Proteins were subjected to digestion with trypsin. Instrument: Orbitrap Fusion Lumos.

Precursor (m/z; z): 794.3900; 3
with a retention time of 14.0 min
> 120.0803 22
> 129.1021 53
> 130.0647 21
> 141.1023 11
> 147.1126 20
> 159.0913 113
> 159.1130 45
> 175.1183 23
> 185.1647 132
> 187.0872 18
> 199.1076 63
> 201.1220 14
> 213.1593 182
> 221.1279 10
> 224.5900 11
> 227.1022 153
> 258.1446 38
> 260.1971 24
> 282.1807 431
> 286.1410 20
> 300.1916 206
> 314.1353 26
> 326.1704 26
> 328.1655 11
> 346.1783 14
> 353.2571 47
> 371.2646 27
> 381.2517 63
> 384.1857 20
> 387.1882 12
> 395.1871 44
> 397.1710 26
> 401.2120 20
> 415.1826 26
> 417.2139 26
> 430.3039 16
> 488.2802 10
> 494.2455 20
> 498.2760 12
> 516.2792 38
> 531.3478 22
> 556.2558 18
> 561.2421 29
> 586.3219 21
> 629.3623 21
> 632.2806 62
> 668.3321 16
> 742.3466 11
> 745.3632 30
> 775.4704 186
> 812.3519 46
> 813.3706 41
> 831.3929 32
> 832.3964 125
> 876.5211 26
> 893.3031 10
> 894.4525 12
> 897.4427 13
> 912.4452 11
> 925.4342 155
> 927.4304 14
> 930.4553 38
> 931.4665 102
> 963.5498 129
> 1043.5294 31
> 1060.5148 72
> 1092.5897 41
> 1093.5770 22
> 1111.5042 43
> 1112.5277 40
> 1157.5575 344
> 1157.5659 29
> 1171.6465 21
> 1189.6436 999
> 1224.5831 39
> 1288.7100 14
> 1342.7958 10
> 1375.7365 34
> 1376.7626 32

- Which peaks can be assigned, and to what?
  - 175.12: y1
- 401.21: y3
- 561.24: y4
- 632.28: y5
- 745.36: y6
- 832.40: y7
- 931.47: y8
- 1060.51: y9
- 1157.57: y10
- 395.19: b3
- 494.25: b4
- 812.35: b7
- 925.43: b8
- 1111.50: b9
- 556.26: b9++
- 1224.58: b10
- 384.19: y3-NH3
- 897.44: a8
- 159.09: Imm-W

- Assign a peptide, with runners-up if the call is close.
  WAHVSC[Carbamidomethyl]ALWIPEVSIAC[Carbamidomethyl]PER
Reliability: 99%

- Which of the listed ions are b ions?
  b3, b4, b7, b8, b9 and b10.

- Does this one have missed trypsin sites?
  Zero missed sites.

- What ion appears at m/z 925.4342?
  m/z 925.4342 is labelled b8, which refers to the first 8 residues (WAHVSCAL), charge 1+.